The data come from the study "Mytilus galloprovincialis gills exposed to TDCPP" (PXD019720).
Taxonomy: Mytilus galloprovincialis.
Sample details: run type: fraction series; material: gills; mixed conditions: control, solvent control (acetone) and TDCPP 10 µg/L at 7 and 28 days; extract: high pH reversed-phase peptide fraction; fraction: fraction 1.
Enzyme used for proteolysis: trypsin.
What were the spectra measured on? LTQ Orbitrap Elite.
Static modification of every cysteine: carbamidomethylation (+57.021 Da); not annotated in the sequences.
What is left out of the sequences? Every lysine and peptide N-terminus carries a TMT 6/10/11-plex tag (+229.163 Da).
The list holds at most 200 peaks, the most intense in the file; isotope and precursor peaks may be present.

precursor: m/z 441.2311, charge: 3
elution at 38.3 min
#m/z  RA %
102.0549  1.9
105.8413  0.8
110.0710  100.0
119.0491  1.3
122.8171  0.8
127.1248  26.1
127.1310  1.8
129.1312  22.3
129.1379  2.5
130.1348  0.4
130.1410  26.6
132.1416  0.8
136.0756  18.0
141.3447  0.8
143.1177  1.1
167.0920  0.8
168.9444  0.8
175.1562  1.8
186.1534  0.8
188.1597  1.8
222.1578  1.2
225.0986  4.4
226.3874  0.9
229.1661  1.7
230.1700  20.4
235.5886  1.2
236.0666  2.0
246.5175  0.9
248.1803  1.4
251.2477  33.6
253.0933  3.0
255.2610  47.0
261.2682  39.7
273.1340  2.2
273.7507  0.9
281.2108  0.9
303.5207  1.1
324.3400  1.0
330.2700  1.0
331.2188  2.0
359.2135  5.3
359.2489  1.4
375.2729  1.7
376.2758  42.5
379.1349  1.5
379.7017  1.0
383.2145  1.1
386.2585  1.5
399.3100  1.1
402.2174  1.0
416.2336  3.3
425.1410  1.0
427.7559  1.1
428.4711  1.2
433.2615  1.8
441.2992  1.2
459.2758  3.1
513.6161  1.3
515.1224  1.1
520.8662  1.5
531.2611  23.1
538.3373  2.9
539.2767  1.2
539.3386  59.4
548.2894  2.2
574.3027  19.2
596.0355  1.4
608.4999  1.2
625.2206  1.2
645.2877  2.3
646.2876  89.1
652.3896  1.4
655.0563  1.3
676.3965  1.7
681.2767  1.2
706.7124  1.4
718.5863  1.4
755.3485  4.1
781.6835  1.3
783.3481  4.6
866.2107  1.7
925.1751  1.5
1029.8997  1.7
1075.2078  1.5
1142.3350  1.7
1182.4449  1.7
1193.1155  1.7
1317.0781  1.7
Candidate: EGDDHYK, 99%
Modifications: only the fixed ones; Molecular formula: C52[13C]8H90N12[15N]2O19; Calculated mass: 1320.6716 Da; Bond coverage: 6 of 6; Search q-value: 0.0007; Species: Mytilus galloprovincialis; Stretches of unproven order: none
Fragment assignments: 102.0549 -> immonium E, 110.0710 -> immonium H, 127.1248 -> reporter, 127.1310 -> reporter, 129.1312 -> reporter, 129.1379 -> reporter, 130.1348 -> reporter, 130.1410 -> reporter, 136.0756 -> immonium Y, 225.0986 -> int DH-CO, 230.1700 -> tag ion, 253.0933 -> int DH, 331.2188 -> a1, 359.2135 -> b1, 359.2489 -> y1-NH3, 376.2758 -> y1, 416.2336 -> b2, 425.1410 -> int GDDH, 531.2611 -> b3, 539.3386 -> y2, 646.2876 -> b4, 676.3965 -> y3, 755.3485 -> a5, 783.3481 -> b5